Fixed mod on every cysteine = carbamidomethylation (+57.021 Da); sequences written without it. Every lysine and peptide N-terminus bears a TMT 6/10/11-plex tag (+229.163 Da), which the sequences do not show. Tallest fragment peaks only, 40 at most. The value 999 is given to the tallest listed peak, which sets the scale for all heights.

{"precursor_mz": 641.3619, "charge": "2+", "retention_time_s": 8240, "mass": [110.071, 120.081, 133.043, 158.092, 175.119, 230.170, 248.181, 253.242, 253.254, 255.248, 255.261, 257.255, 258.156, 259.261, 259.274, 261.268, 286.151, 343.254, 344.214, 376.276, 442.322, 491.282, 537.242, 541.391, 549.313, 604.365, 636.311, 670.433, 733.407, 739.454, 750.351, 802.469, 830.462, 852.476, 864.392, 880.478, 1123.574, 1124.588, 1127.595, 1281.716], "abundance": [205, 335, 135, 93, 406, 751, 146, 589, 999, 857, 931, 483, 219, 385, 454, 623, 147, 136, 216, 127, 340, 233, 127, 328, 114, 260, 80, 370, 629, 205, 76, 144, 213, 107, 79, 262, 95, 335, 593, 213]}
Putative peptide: NFLEFVQR
P(correct): 0.99
Modified residues: only the fixed ones
Formula: C57[13C]4H93N14[15N]O15
Theoretical neutral mass: 1280.7080 Da
Share of listed intensity explained: 29%
Bonds covered: 6 of 7
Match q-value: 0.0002
Protein: Uncharacterized protein (MGAL_10B064584, A0A8B6BEP2)
Protein positions: 532-539
Stretches of unproven order: V6-Q7
Identified fragments:
Imm-F 120.081
y1-NH3 158.092
y1 175.119
cleaved tag 230.170
y2-NH3 286.151
b1 344.214
b2 491.282
y4 549.313
b3 604.365
b4 733.407
a5 852.476
b5 880.478
precursor 1281.716

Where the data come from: This sample is of Mytilus galloprovincialis origin. Conditions of this sample: material: oocytes; multiplexed conditions: seawater control, DMSO 1.5 M, ethylene glycol 1.5 M, each cryoprotectant with flash freezing or monitored slow freezing; fraction: 7. The digestion used trypsin. Tandem mass spectra were obtained on LTQ Orbitrap Elite.